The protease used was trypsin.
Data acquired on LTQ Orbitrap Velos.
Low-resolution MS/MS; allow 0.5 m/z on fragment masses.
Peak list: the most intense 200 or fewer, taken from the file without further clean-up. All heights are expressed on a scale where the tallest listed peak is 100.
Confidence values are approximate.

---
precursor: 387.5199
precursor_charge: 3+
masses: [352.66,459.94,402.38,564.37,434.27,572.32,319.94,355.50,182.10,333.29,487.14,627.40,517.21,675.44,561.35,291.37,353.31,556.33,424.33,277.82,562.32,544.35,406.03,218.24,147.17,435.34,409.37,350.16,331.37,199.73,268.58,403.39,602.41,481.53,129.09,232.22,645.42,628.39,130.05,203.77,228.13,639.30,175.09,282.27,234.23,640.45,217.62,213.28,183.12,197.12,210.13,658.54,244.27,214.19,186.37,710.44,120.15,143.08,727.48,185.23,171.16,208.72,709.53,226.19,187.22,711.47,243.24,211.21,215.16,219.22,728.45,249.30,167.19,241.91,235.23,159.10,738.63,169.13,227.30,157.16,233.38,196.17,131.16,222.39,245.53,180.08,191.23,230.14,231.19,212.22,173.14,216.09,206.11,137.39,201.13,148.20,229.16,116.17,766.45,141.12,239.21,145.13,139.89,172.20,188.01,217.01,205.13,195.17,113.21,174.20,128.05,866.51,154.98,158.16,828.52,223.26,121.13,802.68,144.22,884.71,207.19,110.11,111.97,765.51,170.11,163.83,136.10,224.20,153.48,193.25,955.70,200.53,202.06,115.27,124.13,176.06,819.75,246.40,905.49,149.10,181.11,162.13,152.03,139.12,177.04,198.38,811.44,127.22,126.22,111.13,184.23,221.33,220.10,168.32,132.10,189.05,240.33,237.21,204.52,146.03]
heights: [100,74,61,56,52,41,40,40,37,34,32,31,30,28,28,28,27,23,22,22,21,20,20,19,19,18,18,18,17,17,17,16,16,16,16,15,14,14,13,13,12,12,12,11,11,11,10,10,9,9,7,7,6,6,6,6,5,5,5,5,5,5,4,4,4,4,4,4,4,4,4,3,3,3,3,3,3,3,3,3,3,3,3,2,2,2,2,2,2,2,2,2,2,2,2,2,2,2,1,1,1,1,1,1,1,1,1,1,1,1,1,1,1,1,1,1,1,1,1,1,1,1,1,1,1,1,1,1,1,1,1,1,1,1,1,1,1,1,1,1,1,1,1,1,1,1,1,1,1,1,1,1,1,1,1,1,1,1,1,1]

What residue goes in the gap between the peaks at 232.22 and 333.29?
The gap equals 101.07 and corresponds to threonine (T), which has a residue mass of 101.05.

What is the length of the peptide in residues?
Its length is 11 residues.

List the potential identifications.
QGHEFGATTGR (99%)

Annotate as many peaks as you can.
120.15,Imm-F
157.16,y1-H2O
169.13,b2-NH3
175.09,y1
217.62,y4^2+ or b4-H2O^2+
232.22,y2
291.37,b5-H2O^2+
333.29,y3
355.50,y7^2+
434.27,y4
435.34,y4 isotope
517.21,y10^2+
709.53,y7
727.48,b7

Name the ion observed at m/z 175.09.
The ion y1 gives the peak at m/z 175.09; it corresponds to the last residue (R), charge 1+.

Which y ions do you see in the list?
y1, y2, y3, y4, y7 and y10.